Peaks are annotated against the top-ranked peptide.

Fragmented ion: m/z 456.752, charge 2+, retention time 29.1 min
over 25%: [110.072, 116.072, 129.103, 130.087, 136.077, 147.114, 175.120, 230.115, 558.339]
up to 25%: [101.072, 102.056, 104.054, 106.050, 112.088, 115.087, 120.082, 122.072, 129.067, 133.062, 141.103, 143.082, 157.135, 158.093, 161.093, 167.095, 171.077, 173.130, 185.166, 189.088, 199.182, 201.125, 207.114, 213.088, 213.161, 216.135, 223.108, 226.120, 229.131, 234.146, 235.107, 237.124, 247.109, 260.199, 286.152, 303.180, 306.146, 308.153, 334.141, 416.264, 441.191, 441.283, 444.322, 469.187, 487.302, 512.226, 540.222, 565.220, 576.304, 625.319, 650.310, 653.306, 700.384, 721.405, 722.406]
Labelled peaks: 101.072 is immonium Q | 110.072 is immonium H | 129.103 is y1-H2O | 130.087 is y1-NH3 | 136.077 is immonium Y | 147.114 is y1 | 247.109 is a2 | 260.199 is y2 | 441.191 is a4 | 444.322 is y4 | 469.187 is b4 | 512.226 is a5 | 540.222 is b5 | 653.306 is b6
What it could be:
- (pyro)-QYGHALLK (very strong, 98%)
Modifications: cyclisation to pyroglutamate on the N-terminus
Calculated mass: 911.4865 Da
Bonds covered: 4 of 7
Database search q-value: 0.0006
Protein match: Oxysterol-binding protein (OSH4, A0A1D8PHG1)
Residues: 180-187
Stretches of unproven order: Q1-H4
Likely also present: STYAAIQR, charge 2, m/z 455.25; its peaks: 175.120 is y1 | 189.088 is b2 | 303.180 is y2 | 416.264 is y3 | 487.302 is y4 | 558.339 is y5 | 721.405 is y6

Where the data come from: Sample species: Candida albicans. The sample: material: isolated mitochondria; extract: FASP trypsin digest. Peptides were produced with trypsin as the protease. These are HCD spectra acquired on LTQ Orbitrap Elite.